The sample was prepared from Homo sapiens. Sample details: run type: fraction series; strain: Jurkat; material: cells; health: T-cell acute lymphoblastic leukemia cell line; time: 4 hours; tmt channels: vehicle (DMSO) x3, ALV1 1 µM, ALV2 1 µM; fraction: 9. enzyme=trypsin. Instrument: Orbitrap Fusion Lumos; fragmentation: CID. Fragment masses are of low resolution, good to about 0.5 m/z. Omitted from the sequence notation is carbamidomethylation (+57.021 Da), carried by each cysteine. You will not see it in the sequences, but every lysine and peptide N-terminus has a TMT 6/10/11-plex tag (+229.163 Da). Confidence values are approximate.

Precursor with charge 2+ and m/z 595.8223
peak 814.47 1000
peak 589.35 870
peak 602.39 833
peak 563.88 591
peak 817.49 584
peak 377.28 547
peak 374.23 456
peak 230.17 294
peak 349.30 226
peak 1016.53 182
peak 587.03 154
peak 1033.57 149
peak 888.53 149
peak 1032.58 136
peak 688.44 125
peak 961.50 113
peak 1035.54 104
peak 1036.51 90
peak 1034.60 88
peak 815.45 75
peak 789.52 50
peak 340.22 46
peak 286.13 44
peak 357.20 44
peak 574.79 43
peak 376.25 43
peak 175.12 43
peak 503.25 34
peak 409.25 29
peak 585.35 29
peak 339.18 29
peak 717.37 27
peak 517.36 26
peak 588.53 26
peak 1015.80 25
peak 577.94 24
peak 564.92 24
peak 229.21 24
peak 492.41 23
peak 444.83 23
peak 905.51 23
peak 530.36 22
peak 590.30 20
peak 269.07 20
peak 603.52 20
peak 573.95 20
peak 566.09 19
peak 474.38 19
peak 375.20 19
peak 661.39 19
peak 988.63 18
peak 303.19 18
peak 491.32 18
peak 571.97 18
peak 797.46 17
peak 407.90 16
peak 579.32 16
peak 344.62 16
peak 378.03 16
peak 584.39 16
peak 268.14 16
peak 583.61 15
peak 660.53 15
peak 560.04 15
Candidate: FPDVEAQR 99%
Chemical formula: C50[13C]4H84N13[15N]O16
Monoisotopic mass: 1189.6294 Da
Precursor mass error: +0.5 ppm
Bond coverage: 7 of 7
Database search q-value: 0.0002
From protein: tRNA wybutosine-synthesizing protein 4 (LCMT2, O60294)
Organism: Homo sapiens
Precursor neutral mass: 1189.630 Da
Matched peaks:
* 814.47 = y7
* 589.35 = b3
* 602.39 = y5
* 817.49 = b5
* 377.28 = b1
* 374.23 = y3
* 349.30 = a1
* 1016.53 = b7
* 587.03 = p-H2O 2+
* 888.53 = b6
* 688.44 = b4
* 815.45 = y7 isotope
* 789.52 = a5
* 286.13 = y2-NH3
* 357.20 = y3-NH3
* 175.12 = y1
* 503.25 = y4
* 585.35 = y5-NH3
* 717.37 = y6
* 590.30 = b3 isotope
* 603.52 = y5 isotope
* 375.20 = y3 isotope
* 303.19 = y2